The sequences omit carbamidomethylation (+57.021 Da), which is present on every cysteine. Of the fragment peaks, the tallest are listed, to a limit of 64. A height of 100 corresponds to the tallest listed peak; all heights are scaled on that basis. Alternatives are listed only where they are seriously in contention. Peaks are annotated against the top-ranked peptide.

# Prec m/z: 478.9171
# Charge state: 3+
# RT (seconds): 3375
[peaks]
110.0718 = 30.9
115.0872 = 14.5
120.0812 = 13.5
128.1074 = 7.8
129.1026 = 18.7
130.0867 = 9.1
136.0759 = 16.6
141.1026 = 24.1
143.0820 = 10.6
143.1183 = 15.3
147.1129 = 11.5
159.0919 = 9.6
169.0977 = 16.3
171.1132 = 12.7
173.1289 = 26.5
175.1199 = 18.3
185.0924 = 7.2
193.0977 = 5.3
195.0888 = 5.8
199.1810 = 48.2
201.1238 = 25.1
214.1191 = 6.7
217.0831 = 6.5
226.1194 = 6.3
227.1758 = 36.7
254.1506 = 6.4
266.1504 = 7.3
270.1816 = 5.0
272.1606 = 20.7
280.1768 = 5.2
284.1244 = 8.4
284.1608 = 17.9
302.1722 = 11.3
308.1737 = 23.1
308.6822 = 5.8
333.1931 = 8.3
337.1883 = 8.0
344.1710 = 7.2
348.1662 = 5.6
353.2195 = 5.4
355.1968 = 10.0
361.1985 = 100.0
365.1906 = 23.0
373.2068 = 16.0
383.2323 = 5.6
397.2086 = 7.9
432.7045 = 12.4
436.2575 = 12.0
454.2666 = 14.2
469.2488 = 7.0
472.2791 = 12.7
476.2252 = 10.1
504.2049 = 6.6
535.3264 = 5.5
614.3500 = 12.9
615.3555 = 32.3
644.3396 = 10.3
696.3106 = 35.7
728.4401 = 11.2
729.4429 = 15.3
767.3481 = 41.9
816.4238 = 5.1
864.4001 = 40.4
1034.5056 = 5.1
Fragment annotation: 361.1985 y2, 767.3481 y6, 864.4001 y7, 696.3106 y5, 173.1289 a2, 201.1238 b2, 141.1026 internal PA-CO, 272.1606 internal TVA, 175.1199 y1, 284.1608 b3-H2O, 136.0759 imm. Y, 169.0977 internal PA, 373.2068 internal TTVA, 143.1183 internal VA-CO, 454.2666 b5-H2O, 472.2791 b5, 171.1132 internal VA, 432.7045 y7++, 302.1722 b3, 476.2252 y3, 159.0919 imm. W, 344.1710 y2-NH3, 254.1506 internal TVA-H2O, 226.1194 internal PAG, 383.2323 b4-H2O, 1034.5056 y9, 270.1816 internal VAV
Call: VTTVAVPAGYDWR
Probability correct: 0.99
Could also be: none in contention
Calculated mass: 1433.7303 Da
Mass error: -0.6 ppm
Share of listed intensity explained: 53%
Backbone bonds with an ion: 10 of 12
Source protein: Alanine--glyoxylate aminotransferase (AGXT, P21549)
Organism: Homo sapiens
Observed mass: 1433.729 Da
Order not shown by the fragments: V1-T2, G9-Y10

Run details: This sample is of Homo sapiens origin. Fragmentation: HCD.